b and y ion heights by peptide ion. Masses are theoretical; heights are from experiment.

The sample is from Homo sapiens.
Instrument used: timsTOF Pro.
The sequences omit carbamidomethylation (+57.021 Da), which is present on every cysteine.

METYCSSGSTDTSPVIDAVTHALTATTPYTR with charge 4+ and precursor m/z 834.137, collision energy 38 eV
(525.201; 220) b_4
(536.283; 659) y_4
(616.325; 639) y_11^2
(637.330; 699) y_5
(666.849; 999) y_12^2
(685.232; 406) b_5
(716.383; 553) y_13^2
(738.378; 393) y_6
(751.902; 653) y_14^2
(772.264; 586) b_6
(809.415; 686) y_7
(859.296; 426) b_7
(865.957; 779) y_16^2
(910.463; 420) y_8
(916.318; 326) b_8
(964.018; 699) y_18^2
(1003.350; 500) b_9
(1007.534; 793) y_19^2
(1023.547; 626) y_9
(1058.058; 626) y_20^2
(1094.584; 733) y_10
(1115.571; 426) y_21^2
(1219.424; 599) b_11
(1231.643; 460) y_11
(1238.122; 806) y_24^2
(1263.062; 573) b_24^2
(1332.691; 533) y_12

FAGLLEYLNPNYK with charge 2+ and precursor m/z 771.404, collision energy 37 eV
(502.302; 447) b_5
(521.272; 572) y_4
(635.315; 710) y_5
(748.399; 158) y_6
(911.462; 440) y_7
(1040.505; 999) y_8
(1153.589; 348) y_9

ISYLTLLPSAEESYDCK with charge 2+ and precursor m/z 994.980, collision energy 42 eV
(364.187; 590) b_3
(477.271; 598) b_4
(578.318; 340) b_5
(691.403; 620) b_6
(804.487; 711) b_7
(930.351; 863) y_7
(1185.473; 999) y_10
(1298.557; 741) y_11
(1512.689; 590) y_13
(1625.773; 386) y_14